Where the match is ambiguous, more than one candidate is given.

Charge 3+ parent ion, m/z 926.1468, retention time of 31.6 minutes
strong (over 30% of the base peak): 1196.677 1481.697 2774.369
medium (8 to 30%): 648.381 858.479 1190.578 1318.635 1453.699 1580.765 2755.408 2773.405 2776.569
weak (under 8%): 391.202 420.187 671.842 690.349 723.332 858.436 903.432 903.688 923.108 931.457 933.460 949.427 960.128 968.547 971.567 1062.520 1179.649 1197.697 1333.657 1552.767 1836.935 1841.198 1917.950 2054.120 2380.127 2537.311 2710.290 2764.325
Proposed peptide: (-18.01)-EQPEKEPELQQYVPQLQNNTILR
Probability: 30%
Peak identities: {"1196.677": "y10", "1481.697": "b12", "1318.635": "b11", "1190.578": "b10", "1580.765": "b13", "648.381": "y11^2", "1453.699": "a12", "858.479": "y7", "1179.649": "y10-NH3", "1062.520": "b9", "723.332": "b6", "971.567": "y8", "391.202": "int(QYV)", "2537.311": "y21", "903.432": "b15^2", "420.187": "int(QQY)", "1552.767": "a13", "949.427": "b8", "2054.120": "y17"}

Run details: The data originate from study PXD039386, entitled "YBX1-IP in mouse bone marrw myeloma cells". The sample comes from Mus musculus. Sample conditions: material: bone marrow myeloma cells; treatment: immunoprecipitation with anti-YBX1 antibody; extract: YBX1 immunoprecipitate, in-gel trypsin digest. Digestion of the proteins employed trypsin. The spectra come from Q Exactive HF, and fragmentation was by CID.